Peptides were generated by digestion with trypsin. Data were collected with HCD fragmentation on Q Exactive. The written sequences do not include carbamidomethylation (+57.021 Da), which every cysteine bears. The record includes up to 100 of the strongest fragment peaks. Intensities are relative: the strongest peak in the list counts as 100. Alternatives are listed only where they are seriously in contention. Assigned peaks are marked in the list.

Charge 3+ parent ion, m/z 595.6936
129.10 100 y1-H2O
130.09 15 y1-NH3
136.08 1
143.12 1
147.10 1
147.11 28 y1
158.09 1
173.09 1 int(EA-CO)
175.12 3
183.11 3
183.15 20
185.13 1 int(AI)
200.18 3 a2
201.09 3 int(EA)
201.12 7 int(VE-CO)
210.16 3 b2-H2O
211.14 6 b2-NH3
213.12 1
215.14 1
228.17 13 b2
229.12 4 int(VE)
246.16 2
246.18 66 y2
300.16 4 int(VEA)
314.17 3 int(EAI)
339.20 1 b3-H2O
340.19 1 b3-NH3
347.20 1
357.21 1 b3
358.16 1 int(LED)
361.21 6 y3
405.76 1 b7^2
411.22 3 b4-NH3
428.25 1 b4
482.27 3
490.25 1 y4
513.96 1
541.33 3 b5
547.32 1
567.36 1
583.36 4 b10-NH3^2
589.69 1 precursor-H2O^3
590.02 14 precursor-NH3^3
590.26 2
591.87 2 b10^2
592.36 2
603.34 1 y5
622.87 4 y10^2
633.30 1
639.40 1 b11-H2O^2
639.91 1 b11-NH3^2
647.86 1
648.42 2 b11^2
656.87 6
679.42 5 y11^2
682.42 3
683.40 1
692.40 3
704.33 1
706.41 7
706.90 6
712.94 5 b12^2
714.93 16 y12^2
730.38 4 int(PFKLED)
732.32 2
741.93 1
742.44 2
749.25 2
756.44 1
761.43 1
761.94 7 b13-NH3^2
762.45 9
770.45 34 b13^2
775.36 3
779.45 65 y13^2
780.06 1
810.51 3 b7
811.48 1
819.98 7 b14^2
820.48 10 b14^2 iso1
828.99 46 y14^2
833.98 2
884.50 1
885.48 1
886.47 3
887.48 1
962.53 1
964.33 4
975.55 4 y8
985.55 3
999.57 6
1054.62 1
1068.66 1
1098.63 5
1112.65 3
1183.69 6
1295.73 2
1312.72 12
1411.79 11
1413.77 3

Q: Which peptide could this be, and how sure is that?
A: {"KVEAIIRPFKLEDVK": "very strong, 99%"}